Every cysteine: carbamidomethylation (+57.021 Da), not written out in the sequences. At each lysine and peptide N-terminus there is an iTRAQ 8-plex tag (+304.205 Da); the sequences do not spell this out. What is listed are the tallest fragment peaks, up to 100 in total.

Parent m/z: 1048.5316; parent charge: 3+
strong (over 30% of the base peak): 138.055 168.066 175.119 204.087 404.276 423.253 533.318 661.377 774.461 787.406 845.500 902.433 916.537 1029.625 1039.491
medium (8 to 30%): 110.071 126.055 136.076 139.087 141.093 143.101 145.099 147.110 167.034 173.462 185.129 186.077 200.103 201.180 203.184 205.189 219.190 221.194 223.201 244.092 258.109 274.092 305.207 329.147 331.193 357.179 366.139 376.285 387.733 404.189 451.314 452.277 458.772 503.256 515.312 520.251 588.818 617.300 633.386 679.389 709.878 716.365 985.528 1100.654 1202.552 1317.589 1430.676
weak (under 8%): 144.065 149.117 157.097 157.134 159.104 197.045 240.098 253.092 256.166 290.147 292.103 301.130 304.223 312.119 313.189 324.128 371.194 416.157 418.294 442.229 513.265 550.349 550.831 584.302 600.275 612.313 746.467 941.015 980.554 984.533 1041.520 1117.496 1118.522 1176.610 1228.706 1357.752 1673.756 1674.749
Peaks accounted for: y1 +R (175.119) | y2 +D (290.147) | y3 +N (404.189) | y4 +V (503.256) | y5 +N (617.300) | y6 +V (716.365) | y7 +A (787.406) | y8 +D (902.433) | y9 +H (1039.491) | y9²⁺ (520.251) | y10 +Y (1202.552) | y11 +D (1317.589) | y12 +L (1430.676) | y14 +NE (1673.756) | b1 +V (404.276) | b2 +E (533.318) | b3 +Q (661.377) | b4 +I (774.461) | b5 +A (845.500) | b6 +A (916.537) | b7 +I (1029.625) | b8 +A (1100.654) | b9 +Q (1228.706) | b10 +E (1357.752) | y5-NH3 (600.275) | b2-H2O (515.312) | a1 (376.285) | a3 (633.386) | a4 (746.467) | int. IA-CO (157.134) | int. IA (185.129) | int. AQ (200.103) | int. EQ-H2O (240.098) | int. NE (244.092) | int. HD (253.092) | int. IAA (256.166) | int. EQ (258.109) | int. YH (301.130) | int. QIA (313.189) | int. HDA (324.128) | int. AQE (329.147) | int. ELN (357.179) | int. EQI (371.194) | int. DYH (416.157) | int. EQIA (442.229) | Imm-H (110.071) | Imm-Y (136.076) | y14 M+1 (1674.749)
Candidates, best first:
1) VEQIAAIAQELNELDYHDAVNVNDR (very high)
Mods: only the fixed ones; Chemical formula: C128[13C]7H215N38[15N]O47; Calculated monoisotopic mass: 3142.5838 Da; Precursor mass error: -3.4 ppm; Explained intensity: 58%; Cleavages seen: 23 of 24; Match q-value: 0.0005; Source protein: Actinin alpha 2 (ACTN2, A0A8D1QD64); Residues: 458-482; Species: Sus scrofa; Observed mass: 3142.573 Da

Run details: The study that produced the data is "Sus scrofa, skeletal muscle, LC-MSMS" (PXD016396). The sample comes from Sus scrofa domesticus. Sample details: run type: fraction series; strain: Duroc x Landrace x Large White crossbred; material: longissimus dorsi skeletal muscle; multiplexed diets: control (1.31% lysine), lysine deficiency (0.83% lysine), lysine rescue, pooled reference; fraction: 14. Digestion protease: trypsin. Spectra were acquired by HCD fragmentation; the instrument was Orbitrap Fusion.